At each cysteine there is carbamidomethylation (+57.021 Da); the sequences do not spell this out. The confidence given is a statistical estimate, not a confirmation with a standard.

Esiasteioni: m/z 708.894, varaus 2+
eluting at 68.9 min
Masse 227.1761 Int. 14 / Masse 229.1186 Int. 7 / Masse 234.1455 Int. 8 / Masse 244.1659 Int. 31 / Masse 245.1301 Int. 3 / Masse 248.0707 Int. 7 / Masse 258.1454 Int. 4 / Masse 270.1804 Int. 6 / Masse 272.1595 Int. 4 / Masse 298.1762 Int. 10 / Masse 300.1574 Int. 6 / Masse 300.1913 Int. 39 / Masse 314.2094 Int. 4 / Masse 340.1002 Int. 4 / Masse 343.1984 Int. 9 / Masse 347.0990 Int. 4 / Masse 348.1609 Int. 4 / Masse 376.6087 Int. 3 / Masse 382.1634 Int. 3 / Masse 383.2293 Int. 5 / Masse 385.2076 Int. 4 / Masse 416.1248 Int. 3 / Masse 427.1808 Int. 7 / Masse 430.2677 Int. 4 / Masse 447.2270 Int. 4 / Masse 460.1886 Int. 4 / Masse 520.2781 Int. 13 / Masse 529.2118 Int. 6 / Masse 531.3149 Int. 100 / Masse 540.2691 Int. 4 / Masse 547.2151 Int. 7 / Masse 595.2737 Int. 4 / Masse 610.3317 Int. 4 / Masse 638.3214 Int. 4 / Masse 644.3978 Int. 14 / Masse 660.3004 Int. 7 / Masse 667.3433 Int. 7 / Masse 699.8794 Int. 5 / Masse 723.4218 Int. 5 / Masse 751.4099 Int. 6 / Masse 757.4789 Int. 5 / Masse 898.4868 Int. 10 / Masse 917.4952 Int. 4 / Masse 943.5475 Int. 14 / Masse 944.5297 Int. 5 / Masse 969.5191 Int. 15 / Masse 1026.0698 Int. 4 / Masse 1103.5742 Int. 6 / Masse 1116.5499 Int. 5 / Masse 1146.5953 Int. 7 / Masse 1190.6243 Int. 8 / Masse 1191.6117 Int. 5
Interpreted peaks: 227.1761: b2, 234.1455: y2, 300.1574: GEL internal, 314.2094: b3, 385.2076: PK(lac)S internal, 460.1886: CGEL internal, 531.3149: y4, 644.3978: y5, 660.3004: b6, 699.8794: p-H2O++, 757.4789: y6, 943.5475: y8, 1103.5742: y9, 1190.6243: y10
Candidate: ILSCGELIPK(lac)SK
Conf.: 90%
Elemental formula: C62H109N15O20S | Monoisotopic mass: 1415.7694 Da | Intensity explained: 42% | Bonds covered: 7 of 11 | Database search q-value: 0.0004 | From protein: Peptidyl-prolyl cis-trans isomerase G (PPIG, Q13427) | Neutral mass: 1415.773 Da | Residues whose order the peaks leave open: G5-E6, P9-K10, S11-K12

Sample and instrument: The sample comes from Homo sapiens. Sample details: strain: HepG2; material: cells; health: hepatoblastoma; genotype: SIRT1 knockout; extract: lysine lactylation peptide enrichment (pan anti-Kla). The proteins underwent trypsin digestion. Instrument = Q Exactive HF; fragmentation = HCD.